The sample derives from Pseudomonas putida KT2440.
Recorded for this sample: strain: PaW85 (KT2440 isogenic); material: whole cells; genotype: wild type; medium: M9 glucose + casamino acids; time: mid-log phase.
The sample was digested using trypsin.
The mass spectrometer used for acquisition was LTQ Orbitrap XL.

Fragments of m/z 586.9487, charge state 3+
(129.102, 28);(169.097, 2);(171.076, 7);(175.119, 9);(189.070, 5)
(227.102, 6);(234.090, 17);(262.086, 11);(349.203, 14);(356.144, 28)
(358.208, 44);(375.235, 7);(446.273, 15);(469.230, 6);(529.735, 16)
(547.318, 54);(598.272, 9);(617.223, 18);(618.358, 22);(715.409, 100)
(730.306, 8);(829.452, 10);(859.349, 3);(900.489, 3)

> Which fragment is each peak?
175.12 y1, 375.24 y3, 446.27 y4, 547.32 y5, 618.36 y6, 715.41 y7, 358.21 y7^2, 829.45 y8, 900.49 y9, 262.09 b2, 617.22 b5, 730.31 b6, 859.35 b7, 349.20 y7-H2O^2, 234.09 a2, 169.10 int. PA, 227.10 int. PE, 356.14 int. PEE, 469.23 int. PEEL, 598.27 int. PEELE

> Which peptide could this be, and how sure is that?
C[Carbamidomethyl]TPEELEANPATALSR
Estimated probability: 99%

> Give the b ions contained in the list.
b2, b5, b6 and b7.

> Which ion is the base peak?
m/z: 715.409 | Ion: y7 | Description: the last 7 residues (PATALSR), charge 1+

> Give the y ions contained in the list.
y1, y3, y4, y5, y6, y7, y8 and y9.

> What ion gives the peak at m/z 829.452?
Ion y8 is the peak at m/z 829.452: the last 8 residues (NPATALSR), charge 1+.